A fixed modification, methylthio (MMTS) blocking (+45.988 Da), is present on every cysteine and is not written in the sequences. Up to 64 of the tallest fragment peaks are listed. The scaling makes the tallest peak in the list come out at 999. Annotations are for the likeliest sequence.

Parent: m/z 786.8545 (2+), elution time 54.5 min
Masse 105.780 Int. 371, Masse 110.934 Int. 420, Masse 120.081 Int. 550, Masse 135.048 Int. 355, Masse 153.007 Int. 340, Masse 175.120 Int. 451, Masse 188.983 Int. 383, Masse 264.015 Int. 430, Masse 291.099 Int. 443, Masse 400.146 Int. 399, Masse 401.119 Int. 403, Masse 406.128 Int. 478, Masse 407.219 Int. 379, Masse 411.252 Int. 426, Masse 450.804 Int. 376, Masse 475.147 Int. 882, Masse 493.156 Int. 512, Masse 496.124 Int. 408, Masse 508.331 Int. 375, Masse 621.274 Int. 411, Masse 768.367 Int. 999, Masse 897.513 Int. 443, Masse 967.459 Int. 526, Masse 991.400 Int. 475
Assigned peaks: 120.081 imm. F, 175.120 y1, 291.099 b2, 406.128 b3, 475.147 b4-18, 493.156 b4, 768.367 y6, 967.459 y8
Top candidate: (fo)-DFDSLAQPSFFDR
Probability: 0.85
Mods: formylation on the N-terminus | Molecular formula: C71H97N17O24 | Theoretical neutral mass: 1571.6892 Da | Matched intensity: 43% | From protein: Collagen alpha-2(VI) chain (Col6a2, Q02788) | Position in protein: 1016-1028 | Species: Mus musculus | Stretches of unproven order: D1-F2, A6-Q7, P8-D12

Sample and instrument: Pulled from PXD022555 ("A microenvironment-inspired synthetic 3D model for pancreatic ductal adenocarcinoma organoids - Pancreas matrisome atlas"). Taxonomy: Mus musculus. Sample details: strain: C57BL/6; material: pancreas; health: normal; extract: extracellular matrix proteins. Cleavage enzyme: trypsin. MS/MS acquired on Q Exactive HF-X.